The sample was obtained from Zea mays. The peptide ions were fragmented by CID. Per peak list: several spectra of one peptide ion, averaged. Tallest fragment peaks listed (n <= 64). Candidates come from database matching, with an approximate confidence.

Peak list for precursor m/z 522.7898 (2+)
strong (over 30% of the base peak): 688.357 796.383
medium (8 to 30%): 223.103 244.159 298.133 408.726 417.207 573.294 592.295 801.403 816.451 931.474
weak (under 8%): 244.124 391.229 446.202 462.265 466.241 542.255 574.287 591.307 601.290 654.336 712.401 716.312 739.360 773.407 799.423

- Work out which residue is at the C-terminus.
  Lysine (K)

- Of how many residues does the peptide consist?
  9 residues in total.

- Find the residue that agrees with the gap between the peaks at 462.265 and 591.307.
  The step is 129.042; glutamate (E) has residue mass 129.043 and matches it.

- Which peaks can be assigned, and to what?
  - y2, 244.16
- y3, 391.23
- y4, 462.27
- y5, 591.31
- y6, 688.36
- y7, 816.45
- y7^2, 408.73
- y8, 931.47
- y8^2, 466.24
- b6, 654.34
- b7, 801.40
- y5-H2O, 573.29
- y7-NH3, 799.42
- a7, 773.41
- int(DK), 244.12
- int(PEA), 298.13
- int(PEAFP), 542.26
- y5-H2O 13C, 574.29

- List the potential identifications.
  IDKPEAFPK
Assignment confidence: 0.99

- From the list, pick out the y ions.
  y2, y3, y4, y5, y6, y7 and y8.

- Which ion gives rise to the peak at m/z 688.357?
  The annotation at m/z 688.357 is y6, which stands for the last 6 residues (PEAFPK), charge 1+.